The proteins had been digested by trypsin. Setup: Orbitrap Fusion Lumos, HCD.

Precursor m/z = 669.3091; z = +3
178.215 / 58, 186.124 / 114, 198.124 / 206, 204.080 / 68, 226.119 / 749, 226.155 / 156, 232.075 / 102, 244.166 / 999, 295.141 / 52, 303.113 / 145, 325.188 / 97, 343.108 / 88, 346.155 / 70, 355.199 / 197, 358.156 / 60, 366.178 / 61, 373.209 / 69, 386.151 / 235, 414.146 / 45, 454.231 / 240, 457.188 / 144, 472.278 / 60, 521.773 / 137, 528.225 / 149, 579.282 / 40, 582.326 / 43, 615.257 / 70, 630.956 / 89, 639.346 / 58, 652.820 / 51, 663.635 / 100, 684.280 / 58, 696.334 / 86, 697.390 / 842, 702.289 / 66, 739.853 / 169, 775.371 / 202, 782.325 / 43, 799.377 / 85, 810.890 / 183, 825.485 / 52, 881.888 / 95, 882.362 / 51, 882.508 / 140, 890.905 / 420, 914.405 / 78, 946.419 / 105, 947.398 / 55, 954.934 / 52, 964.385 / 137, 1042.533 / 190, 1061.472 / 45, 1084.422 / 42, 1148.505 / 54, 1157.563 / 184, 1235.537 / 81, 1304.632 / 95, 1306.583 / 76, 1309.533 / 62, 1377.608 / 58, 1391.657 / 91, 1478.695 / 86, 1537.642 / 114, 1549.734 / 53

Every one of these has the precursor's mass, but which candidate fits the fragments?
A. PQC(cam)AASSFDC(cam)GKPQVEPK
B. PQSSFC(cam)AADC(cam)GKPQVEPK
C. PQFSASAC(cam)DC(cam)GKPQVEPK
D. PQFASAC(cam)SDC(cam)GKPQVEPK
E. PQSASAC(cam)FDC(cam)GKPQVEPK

Choice A, PQC(cam)AASSFDC(cam)GKPQVEPK.

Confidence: 99%
Ion assignments: 244.166 -> y(2)+, 697.390 -> y(6)+, 226.119 -> b(2)+, 890.905 -> y(16)++, 454.231 -> internal PQVE, 386.151 -> b(3)+, 198.124 -> a(2)+, 775.371 -> y(14)++, 355.199 -> y(3)-H2O+, 1042.533 -> y(9)+, 1157.563 -> y(10)+, 810.890 -> y(15)++, 739.853 -> y(13)++, 226.155 -> y(2)-H2O+, 528.225 -> b(5)+, 303.113 -> internal C(cam)AA, 457.188 -> b(4)+, 882.508 -> y(8)+, 964.385 -> b(9)+, 521.773 -> y(9)++, 186.124 -> internal GK, 946.419 -> y(17)-NH3++, 232.075 -> internal C(cam)A, 663.635 -> p-NH3+++, 325.188 -> internal PQV, 881.888 -> b(16)++, 1304.632 -> y(11)+, 1391.657 -> y(12)+, 1478.695 -> y(13)+, 696.334 -> y(12)++, 346.155 -> internal C(cam)GK, 615.257 -> b(6)+, 373.209 -> y(3)+, 204.080 -> internal C(cam)A-CO, 702.289 -> b(7)+, 1309.533 -> b(12)+, 358.156 -> a(3)+, 472.278 -> y(4)+, 684.280 -> b(7)-H2O+, 1549.734 -> y(14)+, 825.485 -> y(7)+, 954.934 -> y(17)++, 652.820 -> y(11)++, 582.326 -> y(5)-H2O+, 579.282 -> y(10)++